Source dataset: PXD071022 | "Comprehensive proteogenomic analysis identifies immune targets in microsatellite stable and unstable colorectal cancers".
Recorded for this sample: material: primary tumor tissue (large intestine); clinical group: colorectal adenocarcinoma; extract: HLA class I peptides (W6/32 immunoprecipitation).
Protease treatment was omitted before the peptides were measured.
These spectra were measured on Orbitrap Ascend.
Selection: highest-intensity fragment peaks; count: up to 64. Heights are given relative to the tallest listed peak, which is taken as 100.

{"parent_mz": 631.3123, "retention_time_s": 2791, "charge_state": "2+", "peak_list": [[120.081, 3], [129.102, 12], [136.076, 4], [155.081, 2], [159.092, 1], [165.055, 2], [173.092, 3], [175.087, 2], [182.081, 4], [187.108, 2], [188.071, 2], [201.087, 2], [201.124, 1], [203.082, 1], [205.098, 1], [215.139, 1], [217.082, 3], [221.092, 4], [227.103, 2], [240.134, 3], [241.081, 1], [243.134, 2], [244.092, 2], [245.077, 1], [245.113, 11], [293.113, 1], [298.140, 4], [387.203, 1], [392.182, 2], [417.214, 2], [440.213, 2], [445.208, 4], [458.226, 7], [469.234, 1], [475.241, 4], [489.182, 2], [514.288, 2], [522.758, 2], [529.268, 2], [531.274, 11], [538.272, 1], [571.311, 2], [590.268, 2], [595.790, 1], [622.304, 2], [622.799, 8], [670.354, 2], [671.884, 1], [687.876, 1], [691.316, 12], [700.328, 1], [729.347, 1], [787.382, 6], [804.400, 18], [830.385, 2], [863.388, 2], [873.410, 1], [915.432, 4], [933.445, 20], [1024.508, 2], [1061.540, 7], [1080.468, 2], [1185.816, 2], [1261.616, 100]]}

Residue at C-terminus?
Tryptophan (W)

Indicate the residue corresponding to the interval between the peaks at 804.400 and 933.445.
It works out to 129.045, which fits glutamate (E) (residue mass 129.043).

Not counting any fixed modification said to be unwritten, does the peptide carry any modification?
None to report.

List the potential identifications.
AEKELTDRNW, high

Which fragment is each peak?
m/z 159.09: imm W
m/z 173.09: a2
m/z 201.09: b2
m/z 205.10: y1
m/z 440.21: b4-18
m/z 458.23: b4
m/z 475.24: y3
m/z 522.76: y8-17^2
m/z 529.27: b9^2
m/z 531.27: y8^2
m/z 571.31: b5
m/z 590.27: y4
m/z 595.79: y9^2
m/z 622.30: precursor-18^2
m/z 622.80: precursor-17^2
m/z 691.32: y5
m/z 787.38: b7
m/z 804.40: y6
m/z 915.43: y7-18
m/z 933.45: y7
m/z 1061.54: y8
m/z 1261.62: precursor

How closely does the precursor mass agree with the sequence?
m/z (calc) = 631.3122; error = +0.1 ppm.